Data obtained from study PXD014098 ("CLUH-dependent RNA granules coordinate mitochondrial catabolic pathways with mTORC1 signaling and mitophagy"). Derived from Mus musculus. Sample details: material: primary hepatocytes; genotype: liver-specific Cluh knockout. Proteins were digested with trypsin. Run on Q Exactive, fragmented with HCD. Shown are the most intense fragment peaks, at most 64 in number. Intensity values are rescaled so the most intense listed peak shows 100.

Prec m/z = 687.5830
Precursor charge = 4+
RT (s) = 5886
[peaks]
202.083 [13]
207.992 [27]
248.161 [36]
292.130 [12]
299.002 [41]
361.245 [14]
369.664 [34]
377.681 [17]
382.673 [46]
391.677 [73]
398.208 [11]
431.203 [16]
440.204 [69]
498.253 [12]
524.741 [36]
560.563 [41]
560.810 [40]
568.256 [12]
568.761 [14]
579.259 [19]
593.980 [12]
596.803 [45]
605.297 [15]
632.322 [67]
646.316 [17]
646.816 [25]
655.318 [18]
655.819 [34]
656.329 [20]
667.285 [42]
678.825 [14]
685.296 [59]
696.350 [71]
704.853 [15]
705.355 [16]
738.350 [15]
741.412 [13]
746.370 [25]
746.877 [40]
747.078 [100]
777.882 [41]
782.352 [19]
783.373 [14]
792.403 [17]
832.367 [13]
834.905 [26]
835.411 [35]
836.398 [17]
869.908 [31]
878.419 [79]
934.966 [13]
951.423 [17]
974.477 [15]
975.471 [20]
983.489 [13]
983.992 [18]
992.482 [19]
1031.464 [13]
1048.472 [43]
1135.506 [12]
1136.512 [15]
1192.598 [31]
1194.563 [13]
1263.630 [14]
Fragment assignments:
| m/z | ion |
|---|---|
| 248.161 | y2 +TK |
| 361.245 | y3 +I |
| 1192.598 | y10 |
| 596.803 | y10^2+ |
| 398.208 | y10^3+ |
| 1263.630 | y11 +A |
| 632.322 | y11^2+ |
| 696.350 | y12^2+ +Q |
| 777.882 | y13^2+ +Y |
| 834.905 | y14^2+ +N |
| 878.419 | y15^2+ +S |
| 934.966 | y16^2+ +I |
| 983.489 | y17^2+ +P |
| 655.318 | y23^4+ |
| 685.296 | b6 |
| 782.352 | b7 +P |
| 391.677 | b7^2+ |
| 440.204 | b8^2+ +P |
| 992.482 | b9 +I |
| 869.908 | y15-17^2+ |
| 667.285 | b6-18 |
| 382.673 | b7-18^2+ |
| 431.203 | b8-18^2+ |
| 974.477 | b9-18 |
| 202.083 | int SN |
| 292.130 | int YQ |
| 835.411 | y14^2+ 13C |
| 983.992 | y17^2+ 13C |
Likeliest peptide: EGPHYTPPISNYQAPEGRYNDITK, secure, 99%
PTMs: none
Monoisotopic mass: 2746.2987 Da
Mass error: +1.5 ppm
Matched intensity: 53%
Cleavages seen: 12 of 23
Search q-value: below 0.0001
From protein: Large ribosomal subunit protein mL40 (Mrpl40, Q9Z2Q5)
Location: 174-197
Species: Mus musculus
Measured neutral mass: 2746.303 Da
Order not shown by the fragments: G2-T6, P15-D21, T23-K24
Probably mixed in: TNHIGHTGYLNTVTVSPDGSLC[+57.0215]ASGGK, charge 4, m/z 686.58; its peaks: y6 579.259, y9 836.398, y10 951.423, y11 1048.472, y12 1135.506